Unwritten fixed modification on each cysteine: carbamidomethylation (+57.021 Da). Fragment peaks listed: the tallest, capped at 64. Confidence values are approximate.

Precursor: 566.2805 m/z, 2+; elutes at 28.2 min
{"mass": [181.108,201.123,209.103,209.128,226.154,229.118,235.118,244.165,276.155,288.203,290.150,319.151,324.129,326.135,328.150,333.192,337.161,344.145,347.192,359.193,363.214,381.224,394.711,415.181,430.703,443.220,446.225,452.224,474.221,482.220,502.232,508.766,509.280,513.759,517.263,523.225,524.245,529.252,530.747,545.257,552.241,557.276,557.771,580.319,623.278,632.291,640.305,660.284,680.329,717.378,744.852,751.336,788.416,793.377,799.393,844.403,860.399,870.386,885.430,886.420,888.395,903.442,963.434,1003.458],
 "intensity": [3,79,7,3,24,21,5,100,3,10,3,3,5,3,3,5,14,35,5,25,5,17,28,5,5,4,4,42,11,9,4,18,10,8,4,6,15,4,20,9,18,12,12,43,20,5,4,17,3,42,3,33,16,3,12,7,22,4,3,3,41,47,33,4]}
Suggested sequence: DIDAHAQHPK (high, 99%)
Calculated mass: 1130.5469 Da
Error: -0.4 ppm
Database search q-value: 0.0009
Cleavage: one end was not made by the enzyme
Fragment annotation: 181.108 is internal-AH-CO; 201.123 is a2+; 209.103 is internal-AH; 226.154 is y2-H2O+; 229.118 is b2+; 235.118 is internal-HP; 244.165 is y2+; 324.129 is internal-DAH; 326.135 is b3-H2O+; 337.161 is internal-HAQ; 344.145 is b3+; 359.193 is y6++; 363.214 is y3-H2O+; 381.224 is y3+; 394.711 is y7++; 415.181 is b4+; 443.220 is y8-H2O++; 452.224 is y8++; 474.221 is internal-HAQH; 508.766 is y9++; 509.280 is y4+; 524.245 is a5+; 552.241 is b5+; 557.276 is p-H2O++; 557.771 is p-NH3++; 580.319 is y5+; 623.278 is b6+; 717.378 is y6+; 751.336 is b7+; 788.416 is y7+; 860.399 is a8+; 870.386 is b8-H2O+; 885.430 is y8-H2O+; 886.420 is y8-NH3+; 888.395 is b8+; 903.442 is y8+

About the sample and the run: Biological source: Thermochaetoides thermophila. Sample details: material: purified mitochondrial complex I. For digestion, trypsin was used. Mass spectrometer Orbitrap Fusion Lumos, fragmentation HCD.